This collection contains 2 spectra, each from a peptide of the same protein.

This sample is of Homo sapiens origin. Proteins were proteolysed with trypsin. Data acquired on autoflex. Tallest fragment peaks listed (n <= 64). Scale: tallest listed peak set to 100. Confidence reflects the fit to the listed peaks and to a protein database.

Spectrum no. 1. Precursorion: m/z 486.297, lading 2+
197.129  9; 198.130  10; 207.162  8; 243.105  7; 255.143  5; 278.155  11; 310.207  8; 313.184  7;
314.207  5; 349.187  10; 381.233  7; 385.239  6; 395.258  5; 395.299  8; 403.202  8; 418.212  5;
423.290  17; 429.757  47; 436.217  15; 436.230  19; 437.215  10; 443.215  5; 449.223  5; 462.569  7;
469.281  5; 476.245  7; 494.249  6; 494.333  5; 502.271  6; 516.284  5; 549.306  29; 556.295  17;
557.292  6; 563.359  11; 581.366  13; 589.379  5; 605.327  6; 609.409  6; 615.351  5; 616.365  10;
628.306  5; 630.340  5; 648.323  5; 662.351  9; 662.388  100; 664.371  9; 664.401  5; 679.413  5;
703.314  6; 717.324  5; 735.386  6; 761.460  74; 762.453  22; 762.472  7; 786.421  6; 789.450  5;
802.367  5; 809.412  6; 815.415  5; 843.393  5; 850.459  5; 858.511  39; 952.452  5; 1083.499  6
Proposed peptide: LPVLISAMK (0.99)
Peak assignments:
int(PV) 197.13
y2+ 278.16
b3+ 310.21
int(LIS) 314.21
y3+ 349.19
y7++ 381.23
a4+ 395.30
int(ISAM) 403.20
y4-H2O+ 418.21
b4+ 423.29
y8++ 429.76
y4+ 436.22
y5+ 549.31
int(PVLISA) 581.37
y6+ 662.39
y7+ 761.46
y8+ 858.51

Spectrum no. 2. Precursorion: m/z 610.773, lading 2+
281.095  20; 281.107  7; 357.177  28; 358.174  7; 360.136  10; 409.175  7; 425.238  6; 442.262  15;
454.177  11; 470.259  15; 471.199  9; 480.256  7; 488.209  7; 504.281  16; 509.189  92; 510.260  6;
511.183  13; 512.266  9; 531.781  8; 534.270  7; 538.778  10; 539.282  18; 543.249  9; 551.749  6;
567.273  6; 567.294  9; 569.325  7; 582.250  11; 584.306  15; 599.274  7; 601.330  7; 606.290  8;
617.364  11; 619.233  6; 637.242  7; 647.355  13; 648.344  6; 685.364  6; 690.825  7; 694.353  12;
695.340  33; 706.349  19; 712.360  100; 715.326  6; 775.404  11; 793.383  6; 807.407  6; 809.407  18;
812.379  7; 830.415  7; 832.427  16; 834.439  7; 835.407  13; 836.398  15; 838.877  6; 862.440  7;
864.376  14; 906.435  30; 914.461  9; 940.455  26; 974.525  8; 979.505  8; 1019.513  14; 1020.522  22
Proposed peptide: AGEVINQPMMM (0.99)
Peak assignments:
y2+ 281.10
b4+ 357.18
a5+ 442.26
b5+ 470.26
int(NQPM) 471.20
y4+ 509.19
b6-NH3+ 567.27
b6+ 584.31
y5+ 637.24
b7-H2O+ 694.35
b7-NH3+ 695.34
b7+ 712.36
b8+ 809.41
y7+ 864.38
b9+ 940.46

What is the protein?
Vinculin (VCL, P18206).

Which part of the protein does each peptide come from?
LPVLISAMK (202-210), AGEVINQPMMM (890-900).

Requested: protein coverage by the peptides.
20 of 1134 residues; coverage 2%.